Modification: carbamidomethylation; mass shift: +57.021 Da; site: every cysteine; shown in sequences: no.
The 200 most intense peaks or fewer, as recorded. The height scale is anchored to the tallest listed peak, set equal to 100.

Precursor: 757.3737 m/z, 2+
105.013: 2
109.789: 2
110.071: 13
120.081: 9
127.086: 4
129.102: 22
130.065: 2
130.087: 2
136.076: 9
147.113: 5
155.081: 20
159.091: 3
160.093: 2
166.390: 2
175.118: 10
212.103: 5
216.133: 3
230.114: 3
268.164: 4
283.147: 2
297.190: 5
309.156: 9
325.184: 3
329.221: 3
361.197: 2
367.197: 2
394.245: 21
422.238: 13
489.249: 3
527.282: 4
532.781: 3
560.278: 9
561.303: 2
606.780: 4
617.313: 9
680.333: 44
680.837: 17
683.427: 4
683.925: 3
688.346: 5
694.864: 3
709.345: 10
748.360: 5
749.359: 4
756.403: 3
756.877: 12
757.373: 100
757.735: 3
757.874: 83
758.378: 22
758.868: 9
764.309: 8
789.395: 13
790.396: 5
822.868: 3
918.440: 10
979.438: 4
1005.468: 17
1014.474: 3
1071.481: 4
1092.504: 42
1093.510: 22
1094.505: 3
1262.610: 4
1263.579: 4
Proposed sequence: PGPGLSSQ(+0.98)TAGAAGWR (confidence 0.99)
Modified residues: deamidation on Q8
Intensity explained: 72%
Bond coverage: 11 of 15
Source protein: Coilin (COIL, P38432)
Protein positions: 353-368
Protein's organism: Homo sapiens
Stretches of unproven order: P1-G2, G11-G14
Peak identities: 127.086 a2, 155.081 b2, 159.091 immonium W, 175.118 y1, 212.103 internal GPG, 230.114 internal TAG, 268.164 internal PGL, 309.156 b4, 325.184 internal GPGL, 361.197 y2, 394.245 a5, 422.238 b5, 617.313 y6, 680.333 y14^2, 680.837 y14^2 M+1, 688.346 y7, 748.360 parent-H2O^2, 757.373 parent^2, 757.874 parent^2 M+1, 758.378 parent^2 M+2, 789.395 y8, 790.396 y8 M+1, 918.440 y9, 1005.468 y10, 1092.504 y11, 1093.510 y11 M+1, 1094.505 y11 M+2, 1262.610 y13

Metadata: Species of origin: Homo sapiens. Recorded for this sample: method: label-free. Proteins were subjected to digestion with trypsin. For these spectra the fragmentation method was HCD.